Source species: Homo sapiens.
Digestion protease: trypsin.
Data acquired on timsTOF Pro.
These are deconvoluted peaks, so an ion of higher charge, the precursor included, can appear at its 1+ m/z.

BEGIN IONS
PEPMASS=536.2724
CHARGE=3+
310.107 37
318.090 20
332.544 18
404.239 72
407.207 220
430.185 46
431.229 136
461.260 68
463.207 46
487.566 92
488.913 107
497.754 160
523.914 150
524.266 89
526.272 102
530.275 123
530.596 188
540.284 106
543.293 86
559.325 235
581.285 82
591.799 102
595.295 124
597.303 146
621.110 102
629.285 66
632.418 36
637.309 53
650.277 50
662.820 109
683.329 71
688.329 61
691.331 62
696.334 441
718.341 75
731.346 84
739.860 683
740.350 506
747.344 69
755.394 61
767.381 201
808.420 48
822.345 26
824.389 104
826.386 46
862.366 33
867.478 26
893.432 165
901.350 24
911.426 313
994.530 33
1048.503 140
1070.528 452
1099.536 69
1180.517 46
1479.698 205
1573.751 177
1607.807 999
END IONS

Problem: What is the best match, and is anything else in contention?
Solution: KPGYIHSGATTSTMR (confident)

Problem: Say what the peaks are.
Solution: 739.860 = y14++, 696.334 = y6, 911.426 = y9, 559.325 = b5, 407.207 = y3, 767.381 = y7, 530.596 = parent-NH3+++, 497.754 = b10-H2O++, 431.229 = internal PGYI, 595.295 = y5, 530.275 = parent-H2O+++, 662.820 = y12++, 824.389 = y8, 591.799 = b12-H2O++, 731.346 = y14-NH3++, 581.285 = y11++, 691.331 = y13++

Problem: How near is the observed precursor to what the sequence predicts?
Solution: With a calculated m/z of 536.2717, the error comes to +1.3 ppm.

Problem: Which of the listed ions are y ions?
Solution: y3, y5, y6, y7, y8, y9, y11, y12, y13 and y14.